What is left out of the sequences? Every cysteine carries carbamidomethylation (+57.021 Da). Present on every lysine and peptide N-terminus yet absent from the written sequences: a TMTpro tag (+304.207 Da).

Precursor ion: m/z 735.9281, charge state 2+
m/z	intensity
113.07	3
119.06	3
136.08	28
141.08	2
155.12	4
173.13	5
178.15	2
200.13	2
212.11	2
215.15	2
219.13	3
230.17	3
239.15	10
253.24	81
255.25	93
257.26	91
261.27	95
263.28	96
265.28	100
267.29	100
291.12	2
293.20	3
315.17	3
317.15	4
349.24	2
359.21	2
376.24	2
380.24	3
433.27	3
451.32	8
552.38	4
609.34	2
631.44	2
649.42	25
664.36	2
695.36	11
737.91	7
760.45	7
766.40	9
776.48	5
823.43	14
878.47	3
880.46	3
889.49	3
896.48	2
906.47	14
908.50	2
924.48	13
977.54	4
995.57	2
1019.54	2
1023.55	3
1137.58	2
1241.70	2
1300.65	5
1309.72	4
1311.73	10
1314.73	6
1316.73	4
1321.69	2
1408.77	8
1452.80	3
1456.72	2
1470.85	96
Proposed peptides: no confident match

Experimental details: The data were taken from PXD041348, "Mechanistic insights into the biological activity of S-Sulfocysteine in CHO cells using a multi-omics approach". Taxonomy: Cricetulus griseus. Recorded for this sample: run type: fraction series; strain: CHO-K1 GS; material: cells; extract: tryptic peptides, high pH reversed-phase fraction; fraction: fraction 2. The sample was digested using trypsin. Data acquired on timsTOF Pro.